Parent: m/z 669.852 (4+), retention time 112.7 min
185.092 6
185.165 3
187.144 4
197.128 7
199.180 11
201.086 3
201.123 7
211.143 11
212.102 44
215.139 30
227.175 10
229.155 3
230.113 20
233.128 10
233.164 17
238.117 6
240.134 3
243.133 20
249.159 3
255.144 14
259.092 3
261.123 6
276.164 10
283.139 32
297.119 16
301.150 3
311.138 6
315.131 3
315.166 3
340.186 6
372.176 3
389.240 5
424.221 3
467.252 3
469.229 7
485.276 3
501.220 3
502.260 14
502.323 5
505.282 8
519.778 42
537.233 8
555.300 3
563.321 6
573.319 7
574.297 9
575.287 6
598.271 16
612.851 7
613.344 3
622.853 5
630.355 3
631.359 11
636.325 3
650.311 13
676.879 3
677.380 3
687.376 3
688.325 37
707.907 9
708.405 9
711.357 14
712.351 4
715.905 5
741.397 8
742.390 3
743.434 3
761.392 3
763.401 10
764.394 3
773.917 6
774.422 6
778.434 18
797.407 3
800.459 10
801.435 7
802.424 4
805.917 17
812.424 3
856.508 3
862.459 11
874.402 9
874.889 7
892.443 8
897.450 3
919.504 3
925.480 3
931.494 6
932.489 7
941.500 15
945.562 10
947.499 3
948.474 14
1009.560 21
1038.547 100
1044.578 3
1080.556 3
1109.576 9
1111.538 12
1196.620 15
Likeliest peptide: LEPLEEEIIEENTKPHIM[Oxidation]LVQR
Match confidence: fairly confident
Modifications: oxidation on M18
Molecular formula: C117H194N30O39S
Calculated mass: 2675.3840 Da
Matched intensity: 17%
Organism: Mus musculus
Ions assigned:
1009.56: y8
505.28: y8^2
676.88: y11^2
741.40: y12^2
805.92: y13^2
862.46: y14^2
243.13: b2
340.19: b3
711.36: b6
945.56: y8-64
773.92: y13-64^2
797.41: y13-17^2
215.14: a2
677.38: y11^2 iso1
774.42: y13-64^2 iso1

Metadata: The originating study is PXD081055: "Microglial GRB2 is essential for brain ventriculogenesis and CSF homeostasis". The sample comes from Mus musculus. Sample conditions: material: whole brain; genotype: wild type (Grb2 fl/fl control). The peptides result from digestion with trypsin. Acquisition details: instrument Q Exactive Plus, fragmentation HCD.